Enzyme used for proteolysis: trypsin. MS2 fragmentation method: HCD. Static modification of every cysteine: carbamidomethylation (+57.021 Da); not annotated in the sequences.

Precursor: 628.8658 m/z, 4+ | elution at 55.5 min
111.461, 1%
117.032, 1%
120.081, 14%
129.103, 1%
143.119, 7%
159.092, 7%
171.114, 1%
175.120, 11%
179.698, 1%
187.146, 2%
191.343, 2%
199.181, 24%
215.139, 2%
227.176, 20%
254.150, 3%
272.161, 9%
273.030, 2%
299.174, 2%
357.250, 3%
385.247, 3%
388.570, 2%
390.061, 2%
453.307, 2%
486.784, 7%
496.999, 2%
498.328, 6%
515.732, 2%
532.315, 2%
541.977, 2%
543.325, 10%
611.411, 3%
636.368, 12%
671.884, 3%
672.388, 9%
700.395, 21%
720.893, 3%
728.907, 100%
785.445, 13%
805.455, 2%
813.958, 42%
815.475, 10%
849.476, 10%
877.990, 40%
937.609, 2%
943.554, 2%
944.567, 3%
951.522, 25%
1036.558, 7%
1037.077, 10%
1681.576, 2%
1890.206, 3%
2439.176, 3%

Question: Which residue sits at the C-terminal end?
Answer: That is arginine (R).

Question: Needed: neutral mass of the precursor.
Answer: Neutral mass: 2511.434 Da; formula: (m/z − 1.00728) × 4.

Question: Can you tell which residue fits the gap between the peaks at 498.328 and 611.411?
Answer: gap=113.083; residue=leucine or isoleucine (L/I); residue mass=113.084

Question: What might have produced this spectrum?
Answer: LLITGLFGAGLGGAWLALRAEKER
Probability correct: 0.99

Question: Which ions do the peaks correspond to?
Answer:
y13++	728.91
y15++	813.96
y17++	877.99
y18++	951.52
a2	199.18
y12++	700.40
b2	227.18
imm(F)	120.08
y14++	785.45
y10++	636.37
y1	175.12
y9++	543.33
y16++	849.48
y19+++	672.39
internal ITG	272.16
y8++	486.78
imm(W)	159.09
internal GL-CO	143.12
b5	498.33
y11++	671.88
internal ITG-H2O	254.15
b6	611.41
internal LITG	385.25
internal IT	215.14
b10	943.55
internal GAGL	299.17
y15-NH3++	805.46
internal IT-CO	187.15
internal GL	171.11

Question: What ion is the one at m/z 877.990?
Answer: Ion y17++ is the peak at m/z 877.990: the last 17 residues (GAGLGGAWLALRAEKER), charge 2+.

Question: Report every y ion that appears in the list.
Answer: y1, y8, y9, y10, y11, y12, y13, y14, y15, y16, y17, y18 and y19.